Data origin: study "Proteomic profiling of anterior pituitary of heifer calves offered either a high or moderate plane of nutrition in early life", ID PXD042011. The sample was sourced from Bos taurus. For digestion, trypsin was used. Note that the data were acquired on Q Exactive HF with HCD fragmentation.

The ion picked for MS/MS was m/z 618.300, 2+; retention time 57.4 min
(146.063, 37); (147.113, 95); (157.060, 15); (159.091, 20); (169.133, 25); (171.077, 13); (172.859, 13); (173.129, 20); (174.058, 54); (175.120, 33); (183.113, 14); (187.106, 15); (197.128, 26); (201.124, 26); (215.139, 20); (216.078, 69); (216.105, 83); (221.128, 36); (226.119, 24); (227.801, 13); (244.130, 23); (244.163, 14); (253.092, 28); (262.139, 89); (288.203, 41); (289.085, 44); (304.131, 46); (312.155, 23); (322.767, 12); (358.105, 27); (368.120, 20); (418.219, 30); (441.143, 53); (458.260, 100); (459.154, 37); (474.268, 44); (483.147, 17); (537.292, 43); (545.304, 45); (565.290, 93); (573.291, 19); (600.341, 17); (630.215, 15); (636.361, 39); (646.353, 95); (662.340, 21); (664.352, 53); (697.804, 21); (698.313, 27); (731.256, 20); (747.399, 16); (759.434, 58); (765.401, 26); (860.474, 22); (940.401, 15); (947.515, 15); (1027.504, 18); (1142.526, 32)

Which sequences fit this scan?
1) [+42.0106]-MDSTLTAGEIR (prob. 99%)

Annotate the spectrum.
a1 = 146.063, b1 = 174.058, y1 = 175.120, y2 = 288.203, b2 = 289.085, b3-H2O = 358.105, b4-H2O = 459.154, y4 = 474.268, y5 = 545.304, y6 = 646.353, y7 = 759.434, y8 = 860.474, y9 = 947.515

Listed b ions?
b1 and b2.

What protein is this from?
Alanine--tRNA ligase (AARS1, A0AAA9T5V4), residues 1 to 11; the same sequence is also encoded elsewhere (other genes: 1).

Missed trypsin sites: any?
Missed sites: 0.